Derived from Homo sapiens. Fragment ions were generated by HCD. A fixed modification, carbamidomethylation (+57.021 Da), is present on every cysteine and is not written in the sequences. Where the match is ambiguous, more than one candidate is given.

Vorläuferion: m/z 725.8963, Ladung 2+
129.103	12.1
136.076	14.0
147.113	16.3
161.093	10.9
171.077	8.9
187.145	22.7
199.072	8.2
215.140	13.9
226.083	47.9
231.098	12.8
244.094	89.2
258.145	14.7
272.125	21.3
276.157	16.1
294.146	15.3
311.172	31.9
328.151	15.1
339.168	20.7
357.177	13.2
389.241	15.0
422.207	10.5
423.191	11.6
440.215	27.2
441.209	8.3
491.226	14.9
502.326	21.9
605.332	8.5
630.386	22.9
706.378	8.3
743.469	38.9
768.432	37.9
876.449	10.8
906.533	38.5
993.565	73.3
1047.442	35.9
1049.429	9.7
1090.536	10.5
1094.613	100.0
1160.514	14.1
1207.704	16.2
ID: ENITSYLQLIEK
How sure: secure
Mods: none
Elemental formula: C65H107N15O22
Monoisotopic mass: 1449.7715 Da
Intensity explained: 68%
Peak annotations: 147.113 = y1 +K, 276.157 = y2 +E, 389.241 = y3 +I, 502.326 = y4 +L, 630.386 = y5 +Q, 743.469 = y6 +L, 906.533 = y7 +Y, 993.565 = y8 +S, 1094.613 = y9 +T, 1207.704 = y10 +I, 244.094 = b2 +EN, 357.177 = b3 +I, 129.103 = y1-H2O, 258.145 = y2-H2O, 226.083 = b2-H2O, 339.168 = b3-H2O, 440.215 = b4-H2O, 187.145 = internal IT-CO, 215.140 = internal IT, 136.076 = imm Y